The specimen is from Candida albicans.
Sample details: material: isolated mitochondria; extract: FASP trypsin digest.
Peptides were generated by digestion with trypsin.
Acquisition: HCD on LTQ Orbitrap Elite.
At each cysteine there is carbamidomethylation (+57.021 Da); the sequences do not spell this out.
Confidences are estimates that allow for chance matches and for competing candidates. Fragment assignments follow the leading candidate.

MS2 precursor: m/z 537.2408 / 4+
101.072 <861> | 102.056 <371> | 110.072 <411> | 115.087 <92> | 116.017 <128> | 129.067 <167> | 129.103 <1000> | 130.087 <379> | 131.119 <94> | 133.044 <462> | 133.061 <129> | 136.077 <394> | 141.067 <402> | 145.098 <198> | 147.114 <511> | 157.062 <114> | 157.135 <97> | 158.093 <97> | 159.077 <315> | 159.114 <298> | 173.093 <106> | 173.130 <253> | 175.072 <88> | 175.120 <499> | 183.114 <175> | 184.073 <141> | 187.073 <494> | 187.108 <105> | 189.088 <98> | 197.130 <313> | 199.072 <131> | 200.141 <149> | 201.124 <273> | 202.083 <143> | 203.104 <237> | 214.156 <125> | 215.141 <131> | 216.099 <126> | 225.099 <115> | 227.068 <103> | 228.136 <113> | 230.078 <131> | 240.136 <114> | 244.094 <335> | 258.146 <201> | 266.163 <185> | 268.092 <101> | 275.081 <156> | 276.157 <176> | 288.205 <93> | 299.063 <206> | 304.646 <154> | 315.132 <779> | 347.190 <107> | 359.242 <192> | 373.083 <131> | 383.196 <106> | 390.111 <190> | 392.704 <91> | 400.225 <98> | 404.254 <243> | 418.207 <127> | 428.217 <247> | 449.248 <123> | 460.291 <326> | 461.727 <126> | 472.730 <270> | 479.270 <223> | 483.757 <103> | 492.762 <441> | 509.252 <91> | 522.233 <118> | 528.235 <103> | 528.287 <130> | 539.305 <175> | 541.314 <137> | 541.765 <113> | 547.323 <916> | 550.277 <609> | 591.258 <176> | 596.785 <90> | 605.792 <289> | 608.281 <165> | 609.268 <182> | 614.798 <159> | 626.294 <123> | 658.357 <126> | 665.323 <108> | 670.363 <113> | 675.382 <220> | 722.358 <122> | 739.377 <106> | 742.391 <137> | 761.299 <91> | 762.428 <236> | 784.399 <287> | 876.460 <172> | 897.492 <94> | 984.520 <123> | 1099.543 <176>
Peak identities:
147.114,y1 +K
276.157,y2 +E
404.254,y3 +K
541.314,y4 +H
670.363,y5 +E
784.399,y6 +N
392.704,y6(2+)
897.492,y7 +L
449.248,y7(2+)
984.520,y8 +S
492.762,y8(2+)
1099.543,y9 +N(deam)
550.277,y9(2+)
614.798,y10(2+) +E
665.323,y11(2+) +T
187.073,b2 +AD
315.132,b3 +Q
428.217,b4 +L
129.103,y1-H2O
130.087,y1-NH3
258.146,y2-H2O
483.757,y8-H2O(2+)
541.765,y9-NH3(2+)
605.792,y10-H2O(2+)
159.077,a2
400.225,a4
390.111,internal-CND
509.252,internal-NEHK
101.072,Imm-Q
102.056,Imm-E
110.072,Imm-H
133.044,Imm-C(cam)
Proposed sequence: ADQLCNDTEN(deam)SLNEHKEK (almost certain, 99%)
Formula: C85H136N26O37S | Precursor mass error: +2.8 ppm | Share of listed intensity explained: 45% | Bond coverage: 14 of 17 | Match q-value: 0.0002 | Protein's organism: Candida albicans